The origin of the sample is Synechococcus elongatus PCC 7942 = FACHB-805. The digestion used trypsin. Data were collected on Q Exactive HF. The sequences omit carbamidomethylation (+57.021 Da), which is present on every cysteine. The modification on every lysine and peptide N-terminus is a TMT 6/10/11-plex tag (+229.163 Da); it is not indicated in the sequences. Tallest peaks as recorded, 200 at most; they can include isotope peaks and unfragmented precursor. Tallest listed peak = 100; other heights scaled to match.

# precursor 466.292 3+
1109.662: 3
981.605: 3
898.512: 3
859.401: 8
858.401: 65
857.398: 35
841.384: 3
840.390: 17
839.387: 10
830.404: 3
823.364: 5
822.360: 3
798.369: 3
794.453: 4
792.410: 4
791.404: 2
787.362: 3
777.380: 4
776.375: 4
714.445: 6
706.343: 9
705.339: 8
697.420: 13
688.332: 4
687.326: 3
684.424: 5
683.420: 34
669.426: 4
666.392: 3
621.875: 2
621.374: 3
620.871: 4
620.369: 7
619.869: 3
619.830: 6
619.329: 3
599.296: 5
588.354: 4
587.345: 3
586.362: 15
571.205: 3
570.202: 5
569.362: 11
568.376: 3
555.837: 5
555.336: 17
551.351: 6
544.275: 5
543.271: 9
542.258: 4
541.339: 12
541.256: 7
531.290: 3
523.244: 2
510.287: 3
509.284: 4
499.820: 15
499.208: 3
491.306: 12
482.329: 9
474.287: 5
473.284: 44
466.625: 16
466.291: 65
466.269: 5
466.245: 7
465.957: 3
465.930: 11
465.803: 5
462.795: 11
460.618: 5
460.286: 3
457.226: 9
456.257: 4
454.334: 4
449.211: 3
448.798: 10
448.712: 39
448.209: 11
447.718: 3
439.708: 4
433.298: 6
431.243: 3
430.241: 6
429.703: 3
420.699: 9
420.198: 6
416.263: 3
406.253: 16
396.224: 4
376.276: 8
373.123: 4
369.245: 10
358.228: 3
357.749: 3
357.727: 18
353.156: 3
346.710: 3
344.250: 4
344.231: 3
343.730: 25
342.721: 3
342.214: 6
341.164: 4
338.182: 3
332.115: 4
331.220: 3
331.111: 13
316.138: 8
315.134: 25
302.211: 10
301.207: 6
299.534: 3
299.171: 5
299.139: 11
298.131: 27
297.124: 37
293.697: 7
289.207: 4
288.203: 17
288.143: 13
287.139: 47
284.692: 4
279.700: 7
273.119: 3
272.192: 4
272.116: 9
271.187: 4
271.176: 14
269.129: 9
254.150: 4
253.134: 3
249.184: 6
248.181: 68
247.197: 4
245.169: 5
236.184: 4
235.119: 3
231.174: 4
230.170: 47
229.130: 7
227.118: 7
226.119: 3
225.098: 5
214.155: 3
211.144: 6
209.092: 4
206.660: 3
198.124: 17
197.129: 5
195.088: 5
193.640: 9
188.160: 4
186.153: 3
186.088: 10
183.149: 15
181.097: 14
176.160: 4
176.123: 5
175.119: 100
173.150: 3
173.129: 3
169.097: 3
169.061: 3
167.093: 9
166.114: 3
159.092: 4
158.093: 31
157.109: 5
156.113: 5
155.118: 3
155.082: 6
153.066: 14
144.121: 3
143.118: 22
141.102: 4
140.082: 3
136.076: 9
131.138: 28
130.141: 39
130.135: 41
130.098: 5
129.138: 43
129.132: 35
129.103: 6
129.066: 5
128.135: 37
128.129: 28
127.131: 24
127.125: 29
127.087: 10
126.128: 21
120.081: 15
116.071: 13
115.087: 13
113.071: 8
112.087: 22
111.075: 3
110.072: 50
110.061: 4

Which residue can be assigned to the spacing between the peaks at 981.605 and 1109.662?
The peaks are 128.057 apart, matching glutamine (Q) with residue mass 128.059.

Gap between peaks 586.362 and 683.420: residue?
The peaks are 97.058 apart, matching proline (P) with residue mass 97.053.

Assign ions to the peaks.
- 175.119: y1
- 288.203: y2
- 416.263: y3
- 473.284: y4
- 586.362: y5
- 683.420: y6
- 342.214: y6++
- 898.512: y8
- 193.640: b1++
- 293.697: b3++
- 714.445: b4
- 357.727: b4++
- 406.253: b5++
- 462.795: b6++
- 981.605: b7
- 491.306: b7++
- 1109.662: b8
- 555.336: b8++
- 157.109: y1-H2O
- 158.093: y1-NH3
- 271.176: y2-NH3
- 456.257: y4-NH3
- 666.392: y6-NH3
- 794.453: y7-NH3
- 482.329: b2-NH3
- 568.376: b3-H2O
- 569.362: b3-NH3
- 284.692: b3-H2O++
- 697.420: b4-NH3
- 460.286: precursor-H2O+++
- 460.618: precursor-NH3+++
- 466.291: precursor+++
- 299.171: internal-IGQ
- 396.224: internal-QPIG
- 112.087: Imm-R-NH3
- 230.170: whole tag
- 126.128: reporter ion
- 127.125: reporter ion
- 127.131: reporter ion
- 128.129: reporter ion
- 128.135: reporter ion
- 129.132: reporter ion
- 129.138: reporter ion
- 130.135: reporter ion
- 130.141: reporter ion
- 131.138: reporter ion
- 176.123: y1 isotope
- 231.174: whole tag isotope
- 289.207: y2 isotope
- 358.228: b4++ isotope
- 466.625: precursor+++ isotope
- 474.287: y4 isotope
- 555.837: b8++ isotope
- 684.424: y6 isotope

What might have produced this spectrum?
RLSQPIGQIR
Confidence in the match: high, 99%
Close rivals: none in contention

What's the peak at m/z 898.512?
Identity of m/z 898.512: y8 - the last 8 residues (SQPIGQIR), charge 1+.

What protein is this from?
Curli production assembly/transport component CsgG (Synpcc7942_1695, Q31MJ4), residues 294 to 303; the same sequence is also encoded elsewhere (other genes: 1).